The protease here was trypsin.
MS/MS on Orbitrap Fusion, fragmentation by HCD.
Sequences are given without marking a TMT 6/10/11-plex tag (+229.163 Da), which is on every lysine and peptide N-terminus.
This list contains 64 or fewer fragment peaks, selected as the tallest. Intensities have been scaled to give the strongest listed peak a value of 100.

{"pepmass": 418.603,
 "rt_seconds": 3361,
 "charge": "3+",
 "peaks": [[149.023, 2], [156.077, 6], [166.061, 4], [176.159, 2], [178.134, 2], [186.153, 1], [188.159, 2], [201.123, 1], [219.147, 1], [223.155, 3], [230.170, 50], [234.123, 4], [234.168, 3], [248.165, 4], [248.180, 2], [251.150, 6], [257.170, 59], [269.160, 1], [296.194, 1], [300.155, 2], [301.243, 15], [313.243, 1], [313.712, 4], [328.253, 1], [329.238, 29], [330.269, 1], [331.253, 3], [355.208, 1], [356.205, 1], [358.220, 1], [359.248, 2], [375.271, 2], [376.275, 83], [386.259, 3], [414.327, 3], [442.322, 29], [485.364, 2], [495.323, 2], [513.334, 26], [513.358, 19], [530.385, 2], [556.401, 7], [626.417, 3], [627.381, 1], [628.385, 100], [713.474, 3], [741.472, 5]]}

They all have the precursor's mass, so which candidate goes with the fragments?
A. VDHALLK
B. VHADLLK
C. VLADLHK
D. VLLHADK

C.

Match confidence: confident, 99%
Explained peaks: 628.385 = b4, 376.275 = y1, 257.170 = y2^2, 230.170 = intact tag, 442.322 = b2, 329.238 = b1, 513.334 = y2, 513.358 = b3, 301.243 = a1, 251.150 = internal-LH, 741.472 = b5, 313.712 = y3^2, 223.155 = internal-LH-28, 713.474 = a5, 414.327 = a2, 626.417 = y3, 485.364 = a3, 359.248 = y1-17, 300.155 = internal-LAD, 495.323 = y2-18